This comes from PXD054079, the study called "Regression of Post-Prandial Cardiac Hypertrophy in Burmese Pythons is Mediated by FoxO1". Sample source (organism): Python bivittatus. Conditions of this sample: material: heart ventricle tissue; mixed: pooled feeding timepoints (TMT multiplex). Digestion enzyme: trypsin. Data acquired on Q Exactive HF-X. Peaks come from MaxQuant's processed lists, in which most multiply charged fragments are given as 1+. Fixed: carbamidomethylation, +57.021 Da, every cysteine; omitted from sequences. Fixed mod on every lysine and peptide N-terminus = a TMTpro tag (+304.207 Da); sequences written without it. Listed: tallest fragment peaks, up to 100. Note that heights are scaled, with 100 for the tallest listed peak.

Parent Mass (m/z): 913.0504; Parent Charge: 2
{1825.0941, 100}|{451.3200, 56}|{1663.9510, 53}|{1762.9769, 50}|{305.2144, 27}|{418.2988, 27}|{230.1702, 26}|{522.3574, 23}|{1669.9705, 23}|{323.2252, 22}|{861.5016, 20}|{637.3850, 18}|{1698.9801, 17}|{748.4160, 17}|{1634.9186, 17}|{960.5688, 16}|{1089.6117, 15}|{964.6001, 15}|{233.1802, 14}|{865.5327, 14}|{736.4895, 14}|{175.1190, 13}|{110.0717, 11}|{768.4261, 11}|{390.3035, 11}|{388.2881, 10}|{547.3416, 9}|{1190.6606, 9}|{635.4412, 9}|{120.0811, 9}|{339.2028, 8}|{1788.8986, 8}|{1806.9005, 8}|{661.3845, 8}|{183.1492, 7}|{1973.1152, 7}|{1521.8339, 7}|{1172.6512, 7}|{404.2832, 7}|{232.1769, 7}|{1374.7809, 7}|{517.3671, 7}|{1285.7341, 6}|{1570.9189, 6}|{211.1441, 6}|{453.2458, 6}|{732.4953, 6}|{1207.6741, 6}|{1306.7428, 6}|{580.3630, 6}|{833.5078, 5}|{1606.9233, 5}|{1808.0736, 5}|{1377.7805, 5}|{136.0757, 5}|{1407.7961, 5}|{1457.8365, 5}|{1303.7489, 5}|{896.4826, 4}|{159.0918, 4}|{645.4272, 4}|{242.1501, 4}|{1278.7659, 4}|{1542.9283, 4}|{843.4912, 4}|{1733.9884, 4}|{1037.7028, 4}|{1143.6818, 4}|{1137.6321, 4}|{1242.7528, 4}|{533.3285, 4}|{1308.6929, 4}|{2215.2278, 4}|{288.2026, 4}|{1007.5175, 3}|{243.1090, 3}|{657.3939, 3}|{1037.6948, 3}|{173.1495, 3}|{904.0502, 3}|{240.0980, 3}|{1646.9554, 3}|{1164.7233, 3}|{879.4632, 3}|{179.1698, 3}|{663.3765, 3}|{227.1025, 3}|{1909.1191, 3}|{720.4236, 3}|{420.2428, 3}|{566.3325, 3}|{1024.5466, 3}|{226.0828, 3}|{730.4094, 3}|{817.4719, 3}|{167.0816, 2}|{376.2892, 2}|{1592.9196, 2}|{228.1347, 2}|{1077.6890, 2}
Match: LENSIVETLAK - 99%
Mods: only the fixed ones; Formula: C69[13C]14H143N15[15N]4O25; Calculated mass: 1824.0854 Da; Error: +0.5 ppm; Intensity explained: 45%; Residues whose order the peaks leave open: none
Assignments: cleaved tag (305.2144) | a1+ (390.3035) | b1+ (418.2988) | y1+ (451.3200) | y2+ (522.3574) | b2+ (547.3416) | y3+ (635.4412) | b3+ (661.3845) | a4+ (720.4236) | b4-H2O+ (730.4094) | y4+ (736.4895) | b4+ (748.4160) | a5+ (833.5078) | b5-H2O+ (843.4912) | b5+ (861.5016) | y5+ (865.5327) | parent-H2O++ (904.0502) | b6+ (960.5688) | y6+ (964.6001) | y7+ (1077.6890) | b7+ (1089.6117) | y8+ (1164.7233) | b8-H2O+ (1172.6512) | b8+ (1190.6606) | y9+ (1278.7659) | b9-H2O+ (1285.7341) | b9+ (1303.7489) | b10+ (1374.7809) | y10+ (1407.7961) | parent+ (1825.0941)